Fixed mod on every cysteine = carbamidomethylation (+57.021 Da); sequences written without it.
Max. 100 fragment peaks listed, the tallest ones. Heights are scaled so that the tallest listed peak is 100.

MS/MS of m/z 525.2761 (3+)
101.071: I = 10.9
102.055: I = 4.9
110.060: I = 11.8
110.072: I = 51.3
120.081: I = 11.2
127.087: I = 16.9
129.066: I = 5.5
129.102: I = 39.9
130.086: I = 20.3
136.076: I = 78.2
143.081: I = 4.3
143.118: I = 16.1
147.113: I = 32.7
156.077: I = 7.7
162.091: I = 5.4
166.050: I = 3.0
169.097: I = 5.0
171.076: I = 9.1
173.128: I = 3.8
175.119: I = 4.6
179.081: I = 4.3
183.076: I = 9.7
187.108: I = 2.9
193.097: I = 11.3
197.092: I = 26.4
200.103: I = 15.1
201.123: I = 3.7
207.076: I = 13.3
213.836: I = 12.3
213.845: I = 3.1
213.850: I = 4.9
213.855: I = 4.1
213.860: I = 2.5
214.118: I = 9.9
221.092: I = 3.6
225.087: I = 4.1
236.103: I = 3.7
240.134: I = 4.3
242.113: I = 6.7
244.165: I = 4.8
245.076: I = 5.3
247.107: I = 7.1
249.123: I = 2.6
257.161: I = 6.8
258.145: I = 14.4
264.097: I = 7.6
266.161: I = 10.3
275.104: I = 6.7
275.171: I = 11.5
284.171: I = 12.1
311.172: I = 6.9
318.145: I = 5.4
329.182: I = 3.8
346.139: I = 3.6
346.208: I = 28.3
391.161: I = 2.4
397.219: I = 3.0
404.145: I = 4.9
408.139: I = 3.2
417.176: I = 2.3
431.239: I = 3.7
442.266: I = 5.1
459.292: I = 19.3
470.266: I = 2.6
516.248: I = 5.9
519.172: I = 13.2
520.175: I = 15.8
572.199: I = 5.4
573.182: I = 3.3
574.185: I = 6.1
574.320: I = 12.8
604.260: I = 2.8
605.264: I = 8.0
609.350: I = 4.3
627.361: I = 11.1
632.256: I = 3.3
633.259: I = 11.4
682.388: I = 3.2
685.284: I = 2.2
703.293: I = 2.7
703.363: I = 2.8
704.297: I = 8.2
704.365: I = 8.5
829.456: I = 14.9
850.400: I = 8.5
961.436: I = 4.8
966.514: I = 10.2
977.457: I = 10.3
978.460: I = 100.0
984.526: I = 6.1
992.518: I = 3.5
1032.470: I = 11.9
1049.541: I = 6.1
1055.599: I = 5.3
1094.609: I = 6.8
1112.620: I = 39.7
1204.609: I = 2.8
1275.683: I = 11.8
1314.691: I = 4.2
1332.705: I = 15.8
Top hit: (+26)-QSGYGGQTKPIFHK (leaning)
Observed mass: 1572.806 Da
Explained peaks: 101.071 imm. Q, 110.072 imm. H, 120.081 imm. F, 127.087 a1, 129.102 y1-H2O, 130.086 y1-NH3, 136.076 imm. Y, 147.113 y1, 214.118 a2, 225.087 b2-NH3, 242.113 b2, 266.161 y2-H2O, 284.171 y2, 431.239 y3, 704.297 b7, 1055.599 y9, 1094.609 y10-H2O, 1112.620 y10, 1275.683 y11, 1314.691 y12-H2O, 1332.705 y12

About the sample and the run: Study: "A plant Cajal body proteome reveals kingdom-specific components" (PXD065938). The sample originates from Nicotiana benthamiana. Sample conditions: material: leaf; extract: streptavidin-enriched biotinylated proteins; treatment: biotin labelling; method: Q Exactive HF, top7; pooled peak list. Digestion protease: trypsin. These are deconvoluted peaks, so an ion of higher charge, the precursor included, can appear at its 1+ m/z.